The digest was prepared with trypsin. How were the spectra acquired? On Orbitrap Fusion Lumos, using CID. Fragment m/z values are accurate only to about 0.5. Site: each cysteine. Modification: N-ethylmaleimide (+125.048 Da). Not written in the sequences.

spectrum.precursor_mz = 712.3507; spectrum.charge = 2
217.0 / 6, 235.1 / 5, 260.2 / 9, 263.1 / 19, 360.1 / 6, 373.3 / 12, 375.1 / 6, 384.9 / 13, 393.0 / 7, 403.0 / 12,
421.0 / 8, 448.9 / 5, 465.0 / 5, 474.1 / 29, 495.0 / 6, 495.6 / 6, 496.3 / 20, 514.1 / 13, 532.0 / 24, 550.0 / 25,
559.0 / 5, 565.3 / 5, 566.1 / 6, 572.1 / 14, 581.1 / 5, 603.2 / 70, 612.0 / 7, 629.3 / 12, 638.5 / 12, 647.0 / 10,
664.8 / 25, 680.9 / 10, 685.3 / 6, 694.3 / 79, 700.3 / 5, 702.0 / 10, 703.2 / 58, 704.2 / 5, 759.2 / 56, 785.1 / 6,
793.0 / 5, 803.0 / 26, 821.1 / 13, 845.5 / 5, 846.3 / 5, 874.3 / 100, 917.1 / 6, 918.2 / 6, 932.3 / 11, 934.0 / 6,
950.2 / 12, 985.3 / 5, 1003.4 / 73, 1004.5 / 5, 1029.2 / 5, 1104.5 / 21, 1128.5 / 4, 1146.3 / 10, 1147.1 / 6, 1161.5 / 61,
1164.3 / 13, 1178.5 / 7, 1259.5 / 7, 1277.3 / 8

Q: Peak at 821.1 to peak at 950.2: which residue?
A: Peak-to-peak difference 129.1; matches glutamate (E), residue mass 129.0.

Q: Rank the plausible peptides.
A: {"FDGTEDGVETILK": "high, 99%"}

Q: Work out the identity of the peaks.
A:
874.3	y(8)
1003.4	y(9)
603.2	y(5)
1161.5	y(11)
703.2	precursor-H2O²⁺
759.2	y(7)
474.1	y(4)
803.0	b(8)-H2O
664.8	b(6)
550.0	b(5)
532.0	b(5)-H2O
1104.5	y(10)
263.1	b(2)
572.1	y(11)-H2O²⁺
1164.3	b(11)
821.1	b(8)
373.3	y(3)
950.2	b(9)
403.0	b(4)-H2O
638.5	y(12)²⁺
932.3	b(9)-H2O
1146.3	b(11)-H2O
647.0	b(6)-H2O
260.2	y(2)
1277.3	b(12)
421.0	b(4)
393.0	a(4)
685.3	y(6)-NH3
1147.1	b(11)-H2O+i
985.3	y(9)-H2O
581.1	y(11)²⁺
1004.5	y(9)+i
235.1	a(2)

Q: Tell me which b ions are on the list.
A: b2, b4, b5, b6, b8, b9, b11 and b12.

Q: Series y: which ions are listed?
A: y2, y3, y4, y5, y7, y8, y9, y10, y11 and y12.